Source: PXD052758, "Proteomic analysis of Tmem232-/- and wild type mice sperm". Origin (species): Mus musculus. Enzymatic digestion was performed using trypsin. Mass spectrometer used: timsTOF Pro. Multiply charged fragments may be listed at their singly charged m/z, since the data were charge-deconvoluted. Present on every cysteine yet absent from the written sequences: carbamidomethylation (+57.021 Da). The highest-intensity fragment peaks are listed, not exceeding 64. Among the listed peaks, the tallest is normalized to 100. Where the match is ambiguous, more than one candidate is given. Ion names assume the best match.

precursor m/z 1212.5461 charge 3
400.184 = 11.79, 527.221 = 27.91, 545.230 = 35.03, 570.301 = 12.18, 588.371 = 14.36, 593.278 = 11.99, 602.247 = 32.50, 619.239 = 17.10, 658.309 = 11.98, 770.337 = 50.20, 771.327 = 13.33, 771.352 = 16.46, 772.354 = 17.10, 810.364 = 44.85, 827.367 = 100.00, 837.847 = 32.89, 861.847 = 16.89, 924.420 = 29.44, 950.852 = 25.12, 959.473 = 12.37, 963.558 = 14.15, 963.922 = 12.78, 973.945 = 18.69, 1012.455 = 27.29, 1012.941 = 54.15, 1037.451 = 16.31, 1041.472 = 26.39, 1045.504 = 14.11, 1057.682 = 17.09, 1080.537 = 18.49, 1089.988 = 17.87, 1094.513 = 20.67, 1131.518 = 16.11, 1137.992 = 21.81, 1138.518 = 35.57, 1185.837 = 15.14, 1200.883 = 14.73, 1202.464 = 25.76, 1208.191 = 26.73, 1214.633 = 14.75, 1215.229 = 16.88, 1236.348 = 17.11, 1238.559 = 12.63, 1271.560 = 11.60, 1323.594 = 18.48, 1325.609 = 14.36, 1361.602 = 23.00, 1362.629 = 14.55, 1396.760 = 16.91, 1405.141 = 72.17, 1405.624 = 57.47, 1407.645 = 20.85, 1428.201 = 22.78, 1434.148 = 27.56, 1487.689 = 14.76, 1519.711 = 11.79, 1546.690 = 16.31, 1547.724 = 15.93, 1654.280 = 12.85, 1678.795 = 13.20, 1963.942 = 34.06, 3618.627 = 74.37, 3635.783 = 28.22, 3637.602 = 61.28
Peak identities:
| m/z | ion |
|---|---|
| 527.221 | b6-H2O |
| 545.230 | b6 |
| 602.247 | b7 |
| 770.337 | b9 |
| 827.367 | b10 |
| 924.420 | b11 |
| 963.922 | y18 2+ |
| 1012.455 | y19 2+ |
| 1037.451 | b12 |
| 1137.992 | y22 2+ |
| 1271.560 | y25 2+ |
| 1361.602 | b16 |
| 1405.141 | y28 2+ |
Potential peptides:
  GSQGSQGPAGPP[Oxidation]GPP[Oxidation]GPPGPPGVSGGGYDFGFEGDFYR 0.35
Measured neutral mass: 3634.616 Da